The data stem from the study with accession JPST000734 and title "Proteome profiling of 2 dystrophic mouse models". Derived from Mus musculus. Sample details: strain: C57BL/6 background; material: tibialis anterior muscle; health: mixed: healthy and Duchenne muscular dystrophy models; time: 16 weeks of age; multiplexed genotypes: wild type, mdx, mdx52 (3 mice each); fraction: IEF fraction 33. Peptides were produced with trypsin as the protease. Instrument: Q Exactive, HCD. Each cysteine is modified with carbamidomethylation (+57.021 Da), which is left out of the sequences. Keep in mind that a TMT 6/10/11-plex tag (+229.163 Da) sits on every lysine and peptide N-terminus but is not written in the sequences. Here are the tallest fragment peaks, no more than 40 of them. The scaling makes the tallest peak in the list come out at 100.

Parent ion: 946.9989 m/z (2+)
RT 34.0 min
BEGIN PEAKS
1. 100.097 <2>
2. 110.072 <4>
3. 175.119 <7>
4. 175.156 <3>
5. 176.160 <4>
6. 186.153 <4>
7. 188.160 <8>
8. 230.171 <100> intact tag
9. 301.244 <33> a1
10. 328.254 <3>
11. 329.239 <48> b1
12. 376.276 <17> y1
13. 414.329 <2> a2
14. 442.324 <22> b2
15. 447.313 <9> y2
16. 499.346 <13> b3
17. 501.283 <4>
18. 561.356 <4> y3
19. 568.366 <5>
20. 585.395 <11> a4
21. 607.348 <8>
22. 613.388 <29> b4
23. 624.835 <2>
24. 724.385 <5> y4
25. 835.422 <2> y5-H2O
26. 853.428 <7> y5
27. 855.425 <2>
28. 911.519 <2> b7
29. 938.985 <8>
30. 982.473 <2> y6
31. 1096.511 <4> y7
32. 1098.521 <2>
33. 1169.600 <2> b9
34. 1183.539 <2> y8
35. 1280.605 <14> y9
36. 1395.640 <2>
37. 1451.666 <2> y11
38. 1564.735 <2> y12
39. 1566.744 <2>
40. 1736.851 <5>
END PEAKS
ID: VLGNPSNEEM[Dioxidation]NAK (90%)
Chemical formula: C73[13C]8H135N19[15N]2O28S; Monoisotopic mass: 1891.9715 Da; Intensity explained: 82%; Backbone bonds with an ion: 12 of 12; Source protein: Myosin light chain 1/3, skeletal muscle isoform (Myl1, P05977); Organism: Mus musculus